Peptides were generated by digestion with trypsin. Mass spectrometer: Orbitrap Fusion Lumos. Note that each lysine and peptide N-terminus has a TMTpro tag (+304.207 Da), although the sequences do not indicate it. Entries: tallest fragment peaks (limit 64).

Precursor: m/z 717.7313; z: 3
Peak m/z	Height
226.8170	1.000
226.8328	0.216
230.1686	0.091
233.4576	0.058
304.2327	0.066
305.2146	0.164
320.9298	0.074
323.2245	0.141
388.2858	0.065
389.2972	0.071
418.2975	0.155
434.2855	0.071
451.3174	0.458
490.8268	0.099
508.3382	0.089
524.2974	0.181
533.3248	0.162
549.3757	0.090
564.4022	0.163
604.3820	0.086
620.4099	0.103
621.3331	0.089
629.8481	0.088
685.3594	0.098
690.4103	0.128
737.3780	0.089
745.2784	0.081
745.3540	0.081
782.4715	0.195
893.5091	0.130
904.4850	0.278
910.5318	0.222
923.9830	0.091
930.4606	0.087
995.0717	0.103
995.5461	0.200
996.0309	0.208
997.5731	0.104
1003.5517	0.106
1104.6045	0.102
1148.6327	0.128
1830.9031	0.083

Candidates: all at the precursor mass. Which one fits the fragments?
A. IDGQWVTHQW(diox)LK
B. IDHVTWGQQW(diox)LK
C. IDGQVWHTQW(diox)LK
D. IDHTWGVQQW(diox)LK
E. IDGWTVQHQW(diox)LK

Choice A (IDGQWVTHQW(diox)LK).

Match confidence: 0.90
Peak labels: 305.21 (cleaved tag); 418.30 (b1); 451.32 (y1); 524.30 (y5^2+); 533.32 (b2); 564.40 (y2); 621.33 (b8^2+); 685.36 (b9^2+); 782.47 (y3); 893.51 (y4-17); 904.49 (b5); 910.53 (y4); 1003.55 (b6); 1104.60 (b7); 1148.63 (y6)